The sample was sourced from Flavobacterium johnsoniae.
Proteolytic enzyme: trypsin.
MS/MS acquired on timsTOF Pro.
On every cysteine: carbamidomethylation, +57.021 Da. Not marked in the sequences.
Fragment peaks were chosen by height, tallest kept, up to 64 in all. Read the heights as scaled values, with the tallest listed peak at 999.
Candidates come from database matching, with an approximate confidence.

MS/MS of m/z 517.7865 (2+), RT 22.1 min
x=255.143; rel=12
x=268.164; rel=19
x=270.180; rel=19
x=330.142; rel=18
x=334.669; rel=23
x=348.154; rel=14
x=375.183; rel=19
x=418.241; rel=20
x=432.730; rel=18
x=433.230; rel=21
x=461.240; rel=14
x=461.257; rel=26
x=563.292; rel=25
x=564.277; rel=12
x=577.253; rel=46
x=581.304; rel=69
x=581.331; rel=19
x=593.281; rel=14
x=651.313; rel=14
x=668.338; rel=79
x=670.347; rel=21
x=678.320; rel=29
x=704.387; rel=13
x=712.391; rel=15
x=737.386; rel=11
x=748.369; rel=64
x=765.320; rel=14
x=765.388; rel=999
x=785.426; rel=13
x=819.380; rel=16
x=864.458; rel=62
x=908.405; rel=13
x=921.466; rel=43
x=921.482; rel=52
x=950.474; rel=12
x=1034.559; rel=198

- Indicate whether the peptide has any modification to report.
  No, none to report.

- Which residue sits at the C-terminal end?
  Arginine (R).

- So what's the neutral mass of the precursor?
  The expression (m/z − 1.00728) × 2 evaluates to 1033.558 Da.

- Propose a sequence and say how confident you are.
  LGVPSYKDR
Conf.: 0.99

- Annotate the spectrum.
  765.39 [y6+], 1034.56 [parent+], 668.34 [y5+], 581.30 [y4+], 748.37 [y6-NH3+], 864.46 [y7+], 921.48 [y8+], 563.29 [y4-H2O+], 334.67 [y5++], 418.24 [y3+], 270.18 [b3+], 330.14 [int. PSY-H2O], 432.73 [y7++], 348.15 [int. PSY], 461.24 [y8++], 651.31 [y5-NH3+], 564.28 [y4-NH3+]

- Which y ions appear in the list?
  y3, y4, y5, y6, y7 and y8.

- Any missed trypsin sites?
  Missed sites: 1, after K7.

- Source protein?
  Quinol:cytochrome c oxidoreductase monoheme cytochrome subunit (SAMN05444388_101277, A0A1M6RCA4), residues 129 to 137 (shared; other genes: 1).

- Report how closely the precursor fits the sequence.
  m/z (calc) = 517.7851; error = +2.7 ppm.